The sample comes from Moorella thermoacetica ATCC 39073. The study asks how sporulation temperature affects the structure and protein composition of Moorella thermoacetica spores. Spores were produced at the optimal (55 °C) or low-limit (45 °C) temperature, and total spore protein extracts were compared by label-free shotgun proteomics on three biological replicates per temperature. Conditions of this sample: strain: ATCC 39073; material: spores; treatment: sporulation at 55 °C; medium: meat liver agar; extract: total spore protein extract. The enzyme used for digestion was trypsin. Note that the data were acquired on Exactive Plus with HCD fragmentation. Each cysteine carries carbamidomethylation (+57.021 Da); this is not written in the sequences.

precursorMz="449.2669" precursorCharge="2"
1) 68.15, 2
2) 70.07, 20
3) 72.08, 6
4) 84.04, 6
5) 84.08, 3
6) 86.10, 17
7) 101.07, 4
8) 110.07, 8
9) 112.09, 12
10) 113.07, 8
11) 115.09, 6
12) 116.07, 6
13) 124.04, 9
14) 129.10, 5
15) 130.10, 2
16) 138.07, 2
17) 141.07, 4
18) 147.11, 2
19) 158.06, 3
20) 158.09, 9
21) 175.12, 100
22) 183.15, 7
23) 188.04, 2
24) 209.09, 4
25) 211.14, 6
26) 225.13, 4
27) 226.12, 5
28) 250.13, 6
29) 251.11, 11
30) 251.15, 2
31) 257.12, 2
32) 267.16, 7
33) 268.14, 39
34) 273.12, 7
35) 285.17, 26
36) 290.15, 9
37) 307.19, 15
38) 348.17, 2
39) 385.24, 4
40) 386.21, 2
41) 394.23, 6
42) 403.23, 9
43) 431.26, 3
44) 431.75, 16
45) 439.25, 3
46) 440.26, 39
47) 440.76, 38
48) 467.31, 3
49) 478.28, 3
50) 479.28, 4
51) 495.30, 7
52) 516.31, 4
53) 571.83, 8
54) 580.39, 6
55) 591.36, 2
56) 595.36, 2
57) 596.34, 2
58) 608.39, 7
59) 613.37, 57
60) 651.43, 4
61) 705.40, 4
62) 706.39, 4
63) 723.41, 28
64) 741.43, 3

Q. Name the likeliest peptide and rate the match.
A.
  AGRPLLDR - near certain, 99%

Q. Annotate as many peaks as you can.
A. y1 at 175.12, y5 at 613.37, b3-NH3 at 268.14, precursor-H2O^2 at 440.26, precursor-NH3^2 at 440.76, b7 at 723.41, b3 at 285.17, imm(P) at 70.07, imm(L/I) at 86.10, y5^2 at 307.19, imm(R-NH3) at 112.09, y2 at 290.15, y1-NH3 at 158.09, y3 at 403.23, b3-H2O at 267.16, internal PL-CO at 183.15, b5 at 495.30, y2-NH3 at 273.12, b6 at 608.39, internal PL at 211.14, a6 at 580.39, a2 at 101.07, b7-H2O at 705.40, y6^2 at 385.24, y4 at 516.31, b7-NH3 at 706.39, a5 at 467.31, b5-NH3 at 478.28, internal PLLD at 439.25, y5-NH3 at 596.34, y5-H2O at 595.36, b6-NH3 at 591.36

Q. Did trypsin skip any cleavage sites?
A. No missed cleavages.